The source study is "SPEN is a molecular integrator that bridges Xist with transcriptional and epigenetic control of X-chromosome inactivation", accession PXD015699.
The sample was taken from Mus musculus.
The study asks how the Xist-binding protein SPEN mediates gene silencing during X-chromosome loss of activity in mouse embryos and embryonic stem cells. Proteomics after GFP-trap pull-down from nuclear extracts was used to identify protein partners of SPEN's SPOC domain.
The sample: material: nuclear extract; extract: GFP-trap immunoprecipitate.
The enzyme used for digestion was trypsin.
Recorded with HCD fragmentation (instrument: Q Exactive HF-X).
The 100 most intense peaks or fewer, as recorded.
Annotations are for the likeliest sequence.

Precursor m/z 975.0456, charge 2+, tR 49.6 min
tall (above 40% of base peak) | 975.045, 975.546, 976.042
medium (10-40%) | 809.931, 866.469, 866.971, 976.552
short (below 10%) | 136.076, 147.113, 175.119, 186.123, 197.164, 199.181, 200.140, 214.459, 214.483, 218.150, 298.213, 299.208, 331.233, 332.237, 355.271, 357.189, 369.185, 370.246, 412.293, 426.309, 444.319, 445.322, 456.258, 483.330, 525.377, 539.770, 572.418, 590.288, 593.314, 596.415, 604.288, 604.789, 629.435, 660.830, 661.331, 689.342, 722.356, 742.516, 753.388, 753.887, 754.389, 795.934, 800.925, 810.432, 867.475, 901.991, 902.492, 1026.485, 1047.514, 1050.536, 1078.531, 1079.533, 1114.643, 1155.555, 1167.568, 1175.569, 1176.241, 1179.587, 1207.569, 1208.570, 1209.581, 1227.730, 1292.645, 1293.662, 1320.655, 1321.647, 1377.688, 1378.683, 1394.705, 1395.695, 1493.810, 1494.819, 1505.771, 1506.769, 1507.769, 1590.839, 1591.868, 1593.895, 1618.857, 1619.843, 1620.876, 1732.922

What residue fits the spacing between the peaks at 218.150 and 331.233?
The match is leucine or isoleucine (L/I): gap 113.083, residue mass 113.084.

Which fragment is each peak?
147.113: y1, 218.150: y2, 331.233: y3, 444.319: y4, 572.418: y5, 629.435: y6, 742.516: y7, 1114.643: y10, 1227.730: y11, 357.189: b3, 456.258: b4, 593.314: b5, 722.356: b6, 1078.531: b9, 539.770: b9++, 1207.569: b10, 604.288: b10++, 1320.655: b11, 660.830: b11++, 689.342: b12++, 1505.771: b13, 753.388: b13++, 1618.857: b14, 809.931: b14++, 866.469: b15++, 901.991: b16++, 200.140: y2-H2O, 426.309: y4-H2O, 800.925: b14-H2O++, 1050.536: a9, 975.045: p++, 186.123: internal GK, 298.213: internal LLA, 299.208: internal IGK, 355.271: internal KLL, 412.293: internal IGKL, 332.237: y3 isotope, 445.322: y4 isotope, 604.789: b10++ isotope, 661.331: b11++ isotope, 753.887: b13++ isotope, 754.389: b13++ 2nd isotope, 810.432: b14++ isotope, 866.971: b15++ isotope, 867.475: b15++ 2nd isotope, 902.492: b16++ isotope, 975.546: p++ isotope, 976.042: p++ 2nd isotope, 976.552: p++ 3rd isotope, 1079.533: b9 isotope, 1208.570: b10 isotope, 1209.581: b10 2nd isotope, 1321.647: b11 isotope, 1506.769: b13 isotope, 1507.769: b13 2nd isotope

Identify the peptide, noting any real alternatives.
- AERVHELNEEIGKLLAK, 0.99